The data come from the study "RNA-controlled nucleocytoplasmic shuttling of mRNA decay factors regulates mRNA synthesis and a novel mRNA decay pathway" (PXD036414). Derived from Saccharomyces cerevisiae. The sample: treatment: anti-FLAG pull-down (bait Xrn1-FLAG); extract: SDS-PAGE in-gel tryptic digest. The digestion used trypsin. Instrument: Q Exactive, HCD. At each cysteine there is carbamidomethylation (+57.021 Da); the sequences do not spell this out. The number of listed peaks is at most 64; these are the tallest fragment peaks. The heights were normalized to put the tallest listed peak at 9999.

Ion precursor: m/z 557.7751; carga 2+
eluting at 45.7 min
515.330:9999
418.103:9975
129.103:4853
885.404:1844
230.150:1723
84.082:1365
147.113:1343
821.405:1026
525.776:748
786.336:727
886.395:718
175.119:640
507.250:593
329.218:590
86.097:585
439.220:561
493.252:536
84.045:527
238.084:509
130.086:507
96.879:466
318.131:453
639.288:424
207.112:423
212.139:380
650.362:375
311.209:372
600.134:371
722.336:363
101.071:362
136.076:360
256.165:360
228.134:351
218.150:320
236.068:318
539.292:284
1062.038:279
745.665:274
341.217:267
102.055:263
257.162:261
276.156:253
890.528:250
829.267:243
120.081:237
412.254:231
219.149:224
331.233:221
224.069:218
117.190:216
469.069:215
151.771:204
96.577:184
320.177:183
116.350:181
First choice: TKVM(+15.99)AEYEK, probability 99%
Calculated mass: 1113.5376 Da
Mass error: -1.8 ppm
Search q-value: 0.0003
Source protein: Eukaryotic translation initiation factor 5B (FUN12, P39730)
Residues: 456-464
Species: Saccharomyces cerevisiae
Neutral mass: 1113.536 Da
Ions assigned:
515.330:9999 (?)
418.103:9975 (?)
129.103:4853 (y1-H2O)
885.404:1844 (y7)
230.150:1723 (b2)
84.082:1365 (immonium K-NH3)
147.113:1343 (y1)
821.405:1026 (y7-CH4SO)
525.776:748 (prec-CH4SO²⁺)
786.336:727 (y6)
886.395:718 (?)
175.119:640 (?)
507.250:593 (y8²⁺)
329.218:590 (b3)
86.097:585 (?)
439.220:561 (y3)
493.252:536 (?)
84.045:527 (immonium E-H2O)
238.084:509 (?)
130.086:507 (y1-NH3)
96.879:466 (?)
318.131:453 (?)
639.288:424 (?)
207.112:423 (?)
212.139:380 (b2-H2O)
650.362:375 (?)
311.209:372 (b3-H2O)
600.134:371 (?)
722.336:363 (y6-CH4SO)
101.071:362 (?)
136.076:360 (immonium Y)
256.165:360 (?)
228.134:351 (?)
218.150:320 (?)
236.068:318 (?)
539.292:284 (?)
1062.038:279 (?)
745.665:274 (?)
341.217:267 (?)
102.055:263 (immonium E)
257.162:261 (?)
276.156:253 (y2)
890.528:250 (?)
829.267:243 (?)
120.081:237 (?)
412.254:231 (b4-CH4SO)
219.149:224 (?)
331.233:221 (?)
224.069:218 (?)
117.190:216 (?)
469.069:215 (?)
151.771:204 (?)
96.577:184 (?)
320.177:183 (?)
116.350:181 (?)